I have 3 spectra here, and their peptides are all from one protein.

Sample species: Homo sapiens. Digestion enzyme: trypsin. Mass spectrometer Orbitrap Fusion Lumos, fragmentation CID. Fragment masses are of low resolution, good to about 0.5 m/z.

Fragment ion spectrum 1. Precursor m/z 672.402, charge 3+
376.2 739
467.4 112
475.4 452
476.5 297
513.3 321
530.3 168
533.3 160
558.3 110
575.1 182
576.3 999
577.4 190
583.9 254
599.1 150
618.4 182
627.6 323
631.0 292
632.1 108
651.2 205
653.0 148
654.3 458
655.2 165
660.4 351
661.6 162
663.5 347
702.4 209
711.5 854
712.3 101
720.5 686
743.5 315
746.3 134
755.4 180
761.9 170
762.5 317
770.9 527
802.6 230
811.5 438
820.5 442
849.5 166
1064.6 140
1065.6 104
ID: ATK[+229.1629]PQPVNTSSVTVK[+229.1629] [0.99]
Peak labels: 376.2: y1; 475.4: y2; 513.3: b3-NH3; 530.3: b3; 533.3: b8(2+) or y8(2+); 558.3: y3-H2O; 576.3: y3; 577.4: y3 M+1; 583.9: b9(2+); 618.4: b10-H2O(2+); 627.6: b10(2+); 631.0: y10(2+); 711.5: b12-H2O(2+); 720.5: b12(2+); 743.5: y12(2+); 755.4: b5; 761.9: b13-H2O(2+); 762.5: y5; 770.9: b13(2+); 811.5: b14-H2O(2+); 820.5: b14(2+); 849.5: y6; 1064.6: y8

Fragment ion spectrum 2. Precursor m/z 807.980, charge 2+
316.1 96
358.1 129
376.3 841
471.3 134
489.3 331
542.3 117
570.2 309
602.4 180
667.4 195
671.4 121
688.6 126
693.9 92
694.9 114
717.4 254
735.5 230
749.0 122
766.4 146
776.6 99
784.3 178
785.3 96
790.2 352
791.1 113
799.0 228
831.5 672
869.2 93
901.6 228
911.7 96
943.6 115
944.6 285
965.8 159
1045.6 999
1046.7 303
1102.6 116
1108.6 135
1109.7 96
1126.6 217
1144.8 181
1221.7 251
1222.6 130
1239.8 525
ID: EDILVTLNDLIK[+229.1629] [0.99]
Peak labels: 358.1: b3; 376.3: y1; 471.3: b4; 489.3: y2; 542.3: a5; 570.2: b5; 602.4: y3; 671.4: b6; 717.4: y4; 766.4: b7-H2O; 784.3: b7; 785.3: b7 M+1; 799.0: prec-H2O(2+); 831.5: y5; 944.6: y6; 1045.6: y7; 1046.7: y7 M+1; 1108.6: b10-H2O; 1109.7: b10-H2O M+1; 1126.6: b10; 1144.8: y8; 1221.7: b11-H2O; 1222.6: b11-H2O M+1; 1239.8: b11

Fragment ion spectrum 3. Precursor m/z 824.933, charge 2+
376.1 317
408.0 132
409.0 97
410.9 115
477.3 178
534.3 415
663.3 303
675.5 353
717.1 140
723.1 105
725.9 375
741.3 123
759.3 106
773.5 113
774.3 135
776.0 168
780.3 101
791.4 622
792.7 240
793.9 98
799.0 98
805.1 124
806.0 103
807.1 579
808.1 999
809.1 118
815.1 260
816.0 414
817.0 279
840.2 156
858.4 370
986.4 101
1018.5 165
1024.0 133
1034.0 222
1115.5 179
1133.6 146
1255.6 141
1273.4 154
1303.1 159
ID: VVTSEDQVQEGTK[+229.1629] [0.99]
Peak labels: 376.1: y1; 477.3: y2; 534.3: y3; 663.3: y4; 675.5: y10(2+); 725.9: y11(2+); 741.3: b7-H2O; 759.3: b7; 774.3: y5-NH3; 791.4: y5; 816.0: prec-H2O(2+); 858.4: b8; 986.4: b9; 1018.5: y7; 1115.5: b10; 1133.6: y8; 1255.6: b12-H2O; 1273.4: b12

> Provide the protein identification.
Cytoskeleton-associated protein 2 (CKAP2, Q8WWK9).

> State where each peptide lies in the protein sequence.
VVTSEDQVQEGTK (58-70), ATKPQPVNTSSVTVK (215-229), EDILVTLNDLIK (441-452).

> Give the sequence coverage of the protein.
6%, that is 40 of 683 residues.